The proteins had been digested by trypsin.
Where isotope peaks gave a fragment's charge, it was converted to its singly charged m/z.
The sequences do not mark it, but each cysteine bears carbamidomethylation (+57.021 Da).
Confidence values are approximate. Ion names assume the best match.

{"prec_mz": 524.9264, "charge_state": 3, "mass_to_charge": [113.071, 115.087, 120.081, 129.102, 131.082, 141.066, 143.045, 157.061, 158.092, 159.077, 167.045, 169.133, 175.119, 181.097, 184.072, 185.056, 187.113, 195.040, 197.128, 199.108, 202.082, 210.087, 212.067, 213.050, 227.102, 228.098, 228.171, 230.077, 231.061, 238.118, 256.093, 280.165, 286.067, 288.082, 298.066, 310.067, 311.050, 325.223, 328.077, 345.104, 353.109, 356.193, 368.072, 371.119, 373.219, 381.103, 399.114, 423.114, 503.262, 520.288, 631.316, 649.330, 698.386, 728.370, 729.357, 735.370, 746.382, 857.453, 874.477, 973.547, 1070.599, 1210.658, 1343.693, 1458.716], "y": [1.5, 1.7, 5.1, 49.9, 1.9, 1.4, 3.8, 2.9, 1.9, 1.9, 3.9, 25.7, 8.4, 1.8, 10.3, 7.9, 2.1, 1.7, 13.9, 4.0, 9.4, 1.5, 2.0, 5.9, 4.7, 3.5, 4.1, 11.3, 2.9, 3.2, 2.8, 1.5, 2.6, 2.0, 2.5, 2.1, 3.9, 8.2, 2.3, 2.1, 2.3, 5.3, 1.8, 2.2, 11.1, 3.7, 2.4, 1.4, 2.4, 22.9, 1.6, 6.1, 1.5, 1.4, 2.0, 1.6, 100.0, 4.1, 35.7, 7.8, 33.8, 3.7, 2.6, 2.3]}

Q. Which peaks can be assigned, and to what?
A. 175.12 is y1 +R | 373.22 is y3 +PT | 187.11 is y3++ | 520.29 is y4 +F | 649.33 is y5 +E | 746.38 is y6 +P | 874.48 is y7 +K | 973.55 is y8 +V | 1070.60 is y9 +P | 1343.69 is y12 +DGT | 1458.72 is y13 +D | 230.08 is b2 +ND | 345.10 is b3 +D | 158.09 is y1-NH3 | 356.19 is y3-NH3 | 503.26 is y4-NH3 | 631.32 is y5-H2O | 728.37 is y6-H2O | 729.36 is y6-NH3 | 857.45 is y7-NH3 | 1210.66 is y11-H2O | 212.07 is b2-H2O | 213.05 is b2-NH3 | 328.08 is b3-NH3 | 202.08 is a2 | 131.08 is int. GT-CO | 141.07 is int. GT-H2O | 159.08 is int. GT | 169.13 is int. PV-CO | 181.10 is int. TP-H2O | 197.13 is int. PV | 199.11 is int. TP | 227.10 is int. PE | 228.17 is int. VK | 231.06 is int. DD | 288.08 is int. DDG | 325.22 is int. PVK | 698.39 is int. PVKPEF | 120.08 is F immonium

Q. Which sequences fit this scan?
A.
#1 NDDGTPVKPEFPTR: 99%

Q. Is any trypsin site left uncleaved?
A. None present.

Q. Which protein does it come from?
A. Signal recognition particle 19 kDa protein (LOC126912714, A0A9R0EA54, Spodoptera frugiperda), residues 92 to 105; it is shared, with other genes numbering 1.

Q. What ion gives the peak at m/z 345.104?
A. m/z 345.104 is assigned as b3, that is, the first 3 residues (NDD), charge 1+.